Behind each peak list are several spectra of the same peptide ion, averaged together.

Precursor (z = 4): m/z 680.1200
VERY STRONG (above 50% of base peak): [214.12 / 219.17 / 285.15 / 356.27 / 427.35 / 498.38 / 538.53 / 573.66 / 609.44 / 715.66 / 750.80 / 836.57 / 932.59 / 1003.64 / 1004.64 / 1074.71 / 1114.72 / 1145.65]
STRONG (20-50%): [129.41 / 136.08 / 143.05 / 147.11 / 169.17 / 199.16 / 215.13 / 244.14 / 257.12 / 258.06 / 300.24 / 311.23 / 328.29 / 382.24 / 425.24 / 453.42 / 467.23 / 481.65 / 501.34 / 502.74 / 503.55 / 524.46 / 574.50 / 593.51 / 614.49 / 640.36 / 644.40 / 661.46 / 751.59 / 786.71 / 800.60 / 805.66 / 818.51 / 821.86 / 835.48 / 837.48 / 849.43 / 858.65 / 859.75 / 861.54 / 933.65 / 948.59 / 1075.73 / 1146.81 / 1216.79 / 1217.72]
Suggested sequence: LLNLHSSAPAAAAAAAAAAAAAEATTSKPK
Probability correct: 99%
Modifications: none; Formula: C117H197N35O39; Calculated mass: 2716.4508 Da; Intensity explained: 34%; Backbone bonds with an ion: 15 of 29
Fragment assignments:
y1	147.11
y2	244.14
y17(3+)	501.34
b11(2+)	538.53
y6-NH3 or y14(2+)	644.40
y6	661.46
y16(2+)	715.66
y18(2+)	786.71
b8-H2O	818.51
b8	836.57
b8 13C	837.48
y8	861.54
y9	932.59
y10	1003.64
b10	1004.64
y11	1074.71
y12	1145.65
y12 13C	1146.81
y13	1216.79

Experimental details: Sample: Zea mays. Spectra were acquired by HCD fragmentation. Low-resolution MS/MS; allow 0.5 m/z on fragment masses.